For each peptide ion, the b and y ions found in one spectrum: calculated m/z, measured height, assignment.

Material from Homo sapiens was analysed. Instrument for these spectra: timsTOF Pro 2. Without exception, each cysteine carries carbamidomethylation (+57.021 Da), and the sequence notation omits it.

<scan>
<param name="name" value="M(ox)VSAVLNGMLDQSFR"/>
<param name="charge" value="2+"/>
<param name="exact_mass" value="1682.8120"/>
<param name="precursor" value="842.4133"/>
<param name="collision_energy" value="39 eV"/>
<mz_values>334.143 405.180 504.249 537.278 617.333 652.305 731.376 765.389 896.429 919.438 953.451 1067.494 1180.578 1279.646 1350.683 1437.715</mz_values>
<intensity_values>100.00 65.04 87.40 65.72 37.06 30.08 62.26 72.02 66.46 53.86 79.00 66.46 51.76 49.66 53.12 55.22</intensity_values>
<ann>"b_3" "b_4" "b_5" "y_4" "b_6" "y_5" "b_7" "y_6" "y_7" "b_9" "y_8" "y_9" "y_10" "y_11" "y_12" "y_13"</ann>
</scan>

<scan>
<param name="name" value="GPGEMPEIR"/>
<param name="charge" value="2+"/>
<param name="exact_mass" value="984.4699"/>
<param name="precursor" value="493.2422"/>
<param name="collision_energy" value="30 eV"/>
<mz_values>288.203 417.246 514.298 645.339 774.381 831.403</mz_values>
<intensity_values>60.40 70.46 70.46 100.00 71.68 87.40</intensity_values>
<ann>"y_2" "y_3" "y_4" "y_5" "y_6" "y_7"</ann>
</scan>

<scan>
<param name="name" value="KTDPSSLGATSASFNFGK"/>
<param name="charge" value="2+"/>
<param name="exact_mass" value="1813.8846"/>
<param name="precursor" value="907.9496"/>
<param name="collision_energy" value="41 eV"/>
<mz_values>345.177 465.246 612.314 699.346 729.378 857.415 958.463 958.484 1116.553 1203.585 1470.722</mz_values>
<intensity_values>79.39 100.00 34.38 94.38 78.76 45.00 75.00 30.62 99.37 80.62 38.13</intensity_values>
<ann>"b_3" "y_4" "y_5" "y_6" "b_7" "y_8" "y_9" "b_10" "b_12" "b_13" "y_15"</ann>
</scan>

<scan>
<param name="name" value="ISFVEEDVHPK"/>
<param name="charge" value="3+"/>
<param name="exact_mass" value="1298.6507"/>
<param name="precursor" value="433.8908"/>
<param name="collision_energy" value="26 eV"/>
<mz_values>244.166 348.192 381.224 427.206 447.260 476.740 480.293 595.320 724.362 853.405 952.473</mz_values>
<intensity_values>20.03 16.05 14.43 19.45 11.63 4.71 12.08 46.09 38.57 100.00 34.01</intensity_values>
<ann>"y_2" "b_3" "y_3" "y_7(2+)" "b_4" "y_8(2+)" "y_4" "y_5" "y_6" "y_7" "y_8"</ann>
</scan>

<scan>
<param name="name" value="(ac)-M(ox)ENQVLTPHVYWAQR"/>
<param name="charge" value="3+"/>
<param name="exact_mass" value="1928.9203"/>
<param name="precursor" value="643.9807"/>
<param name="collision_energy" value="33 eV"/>
<mz_values>303.178 374.215 433.139 480.246 528.772 560.294 561.197 579.296 635.838 660.266 685.372 723.357 806.423 822.426 870.944 959.485 1056.537 1157.585 1270.669</mz_values>
<intensity_values>64.01 35.96 53.96 74.12 100.00 46.75 29.13 48.19 45.68 25.90 35.62 33.81 39.58 35.96 8.28 33.11 45.68 46.41 55.76</intensity_values>
<ann>"y_2" "y_3" "b_3" "y_7(2+)" "y_8(2+)" "y_4" "b_4" "y_9(2+)" "y_10(2+)" "b_5" "y_11(2+)" "y_5" "y_13(2+)" "y_6" "y_14(2+)" "y_7" "y_8" "y_9" "y_10"</ann>
</scan>

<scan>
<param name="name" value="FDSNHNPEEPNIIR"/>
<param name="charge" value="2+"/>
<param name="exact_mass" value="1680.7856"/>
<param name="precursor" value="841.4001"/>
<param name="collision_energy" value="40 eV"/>
<mz_values>263.103 612.383 715.279 741.425 967.521</mz_values>
<intensity_values>100.00 85.55 77.98 64.79 59.77</intensity_values>
<ann>"b_2" "y_5" "b_6" "y_6" "y_8"</ann>
</scan>

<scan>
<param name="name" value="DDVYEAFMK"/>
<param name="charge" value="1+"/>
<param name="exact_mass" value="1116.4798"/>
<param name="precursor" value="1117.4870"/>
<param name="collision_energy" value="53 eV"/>
<mz_values>493.193 496.259 622.235 625.301 693.273 788.365 840.341 887.433 971.382 1002.460</mz_values>
<intensity_values>63.23 100.00 53.47 91.94 44.82 67.24 51.17 25.85 74.71 52.29</intensity_values>
<ann>"b_4" "y_4" "b_5" "y_5" "b_6" "y_6" "b_7" "y_7" "b_8" "y_8"</ann>
</scan>

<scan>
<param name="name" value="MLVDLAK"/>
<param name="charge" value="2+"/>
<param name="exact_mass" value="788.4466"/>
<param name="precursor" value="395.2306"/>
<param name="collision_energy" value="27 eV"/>
<mz_values>218.150 245.132 331.234 446.261 545.329 643.348 658.413</mz_values>
<intensity_values>4.81 99.02 77.88 100.00 31.74 82.71 83.15</intensity_values>
<ann>"y_2" "b_2" "y_3" "y_4" "y_5" "b_6" "y_6"</ann>
</scan>

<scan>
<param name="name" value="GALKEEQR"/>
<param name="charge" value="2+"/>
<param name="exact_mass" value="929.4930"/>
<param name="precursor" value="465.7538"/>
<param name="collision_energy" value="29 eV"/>
<mz_values>242.150 303.178 432.220 499.287 561.263 689.358 802.442</mz_values>
<intensity_values>61.18 50.39 47.75 57.81 100.00 54.49 30.98</intensity_values>
<ann>"b_3" "y_2" "y_3" "b_5" "y_4" "y_5" "y_6"</ann>
</scan>

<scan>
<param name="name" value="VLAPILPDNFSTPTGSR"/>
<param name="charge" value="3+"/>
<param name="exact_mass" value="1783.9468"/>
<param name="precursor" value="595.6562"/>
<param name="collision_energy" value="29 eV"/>
<mz_values>259.140 494.334 517.273 589.775 607.418 618.321 705.353 751.386</mz_values>
<intensity_values>100.00 43.12 88.53 78.17 90.23 69.53 56.88 81.05</intensity_values>
<ann>"y_5(2+)" "b_5" "y_5" "y_11(2+)" "b_6" "y_6" "y_7" "y_14(2+)"</ann>
</scan>

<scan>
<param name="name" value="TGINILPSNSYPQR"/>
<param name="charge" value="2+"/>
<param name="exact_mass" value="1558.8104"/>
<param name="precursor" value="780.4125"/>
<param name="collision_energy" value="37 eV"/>
<mz_values>386.203 400.230 499.287 612.372 709.424 948.453 1061.537 1174.621</mz_values>
<intensity_values>99.32 100.00 94.38 74.80 34.28 85.30 75.54 44.07</intensity_values>
<ann>"b_4" "y_3" "b_5" "b_6" "b_7" "y_8" "y_9" "y_10"</ann>
</scan>

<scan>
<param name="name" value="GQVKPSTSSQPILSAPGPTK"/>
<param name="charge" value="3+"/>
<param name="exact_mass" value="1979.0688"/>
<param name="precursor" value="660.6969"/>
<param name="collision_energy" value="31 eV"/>
<mz_values>402.235 436.727 490.792 499.287 510.303 549.283 570.325 598.338 657.357 698.383 770.441 785.415 872.447 980.578 1000.506</mz_values>
<intensity_values>79.30 87.94 77.00 65.53 39.09 82.76 77.00 40.80 57.47 31.62 79.88 55.76 91.94 73.58 100.00</intensity_values>
<ann>"y_4" "b_9(2+)" "y_10(2+)" "y_5" "b_5" "b_11(2+)" "y_6" "y_12(2+)" "y_7" "b_7" "y_8" "b_8" "b_9" "y_10" "b_10"</ann>
</scan>

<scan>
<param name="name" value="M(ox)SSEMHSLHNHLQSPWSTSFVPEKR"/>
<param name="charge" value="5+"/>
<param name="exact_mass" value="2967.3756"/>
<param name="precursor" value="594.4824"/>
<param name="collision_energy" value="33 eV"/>
<mz_values>265.158 303.214 432.257 451.149 529.309 618.822 628.378 710.808 710.865 774.838 775.446 806.281 818.354 831.436 862.478 959.920 963.526 1003.436 1050.558</mz_values>
<intensity_values>5.10 9.74 12.74 11.01 100.00 12.51 20.74 1.16 14.72 17.15 32.10 9.16 19.35 12.40 33.13 11.58 15.87 23.40 6.02</intensity_values>
<ann>"y_4(2+)" "y_2" "y_3" "b_4" "y_4" "y_10(2+)" "y_5" "b_12(2+)" "y_12(2+)" "b_13(2+)" "y_6" "b_7" "b_14(2+)" "y_14(2+)" "y_7" "b_16(2+)" "y_8" "b_17(2+)" "y_9"</ann>
</scan>